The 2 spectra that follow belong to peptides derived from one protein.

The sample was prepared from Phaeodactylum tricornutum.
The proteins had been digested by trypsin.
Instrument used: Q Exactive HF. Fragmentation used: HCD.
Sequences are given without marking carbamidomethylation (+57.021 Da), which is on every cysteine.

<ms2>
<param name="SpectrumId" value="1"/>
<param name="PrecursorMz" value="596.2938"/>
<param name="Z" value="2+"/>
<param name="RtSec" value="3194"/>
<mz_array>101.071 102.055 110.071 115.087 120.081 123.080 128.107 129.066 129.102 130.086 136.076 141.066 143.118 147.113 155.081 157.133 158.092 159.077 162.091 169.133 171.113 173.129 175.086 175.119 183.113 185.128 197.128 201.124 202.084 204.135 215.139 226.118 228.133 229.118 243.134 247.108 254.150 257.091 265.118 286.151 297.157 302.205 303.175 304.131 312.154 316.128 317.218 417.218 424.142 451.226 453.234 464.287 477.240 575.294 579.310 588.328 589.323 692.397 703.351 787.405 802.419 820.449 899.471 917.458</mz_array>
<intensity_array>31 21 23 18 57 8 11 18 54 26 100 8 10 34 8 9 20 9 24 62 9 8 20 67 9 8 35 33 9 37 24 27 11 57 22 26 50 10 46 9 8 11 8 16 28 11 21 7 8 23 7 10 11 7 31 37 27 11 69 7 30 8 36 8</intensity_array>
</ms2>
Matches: {"EYPVDWVQR": "near certain"}
Fragment matches: 136.076: Y immonium, 703.351: y5, 175.119: y1, 265.118: a2, 588.328: y4, 899.471: y7, 101.071: Q immonium, 802.419: y6, 312.154: internal-PVD, 102.055: a1, 158.092: y1-NH3, 286.151: y2-NH3, 303.175: y2

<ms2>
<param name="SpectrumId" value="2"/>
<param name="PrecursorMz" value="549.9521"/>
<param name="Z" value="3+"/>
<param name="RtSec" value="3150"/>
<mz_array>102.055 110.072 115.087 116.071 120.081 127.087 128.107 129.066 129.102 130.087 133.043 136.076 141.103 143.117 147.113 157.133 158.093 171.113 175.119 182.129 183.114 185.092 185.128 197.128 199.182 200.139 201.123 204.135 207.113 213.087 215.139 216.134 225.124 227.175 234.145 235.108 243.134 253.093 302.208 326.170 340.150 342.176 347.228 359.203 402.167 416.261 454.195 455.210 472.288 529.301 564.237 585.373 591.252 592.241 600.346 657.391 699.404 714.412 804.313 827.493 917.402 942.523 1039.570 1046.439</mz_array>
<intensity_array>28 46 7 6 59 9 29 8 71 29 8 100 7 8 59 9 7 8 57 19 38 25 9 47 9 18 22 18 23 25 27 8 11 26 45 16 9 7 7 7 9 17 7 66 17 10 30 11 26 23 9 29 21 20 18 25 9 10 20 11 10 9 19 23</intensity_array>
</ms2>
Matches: {"QVEDHPDLELLPSR": "near certain"}
Fragment matches: 359.203: y3, 175.119: y1, 110.072: H immonium, 454.195: b4-H2O, 585.373: y5, 102.055: E immonium, 472.288: y4, 1046.439: b9-NH3, 591.252: b5-H2O, 592.241: b5-NH3, 804.313: b7-NH3, 1039.570: y9, 200.139: a2, 402.167: b7-H2O²⁺, 342.176: y3-NH3, 827.493: y7, 455.210: internal-PDLE, 917.402: b8-NH3, 714.412: y6, 942.523: y8, 340.150: b3-NH3, 158.093: y1-NH3, 326.170: internal-PDL

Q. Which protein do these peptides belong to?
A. Uncharacterized protein (PTTT1_LOCUS8684, A0A8J9S1E6).

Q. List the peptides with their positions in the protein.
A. EYPVDWVQR (239-247), QVEDHPDLELLPSR (248-261).

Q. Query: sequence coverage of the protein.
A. 23/331 residues (7%).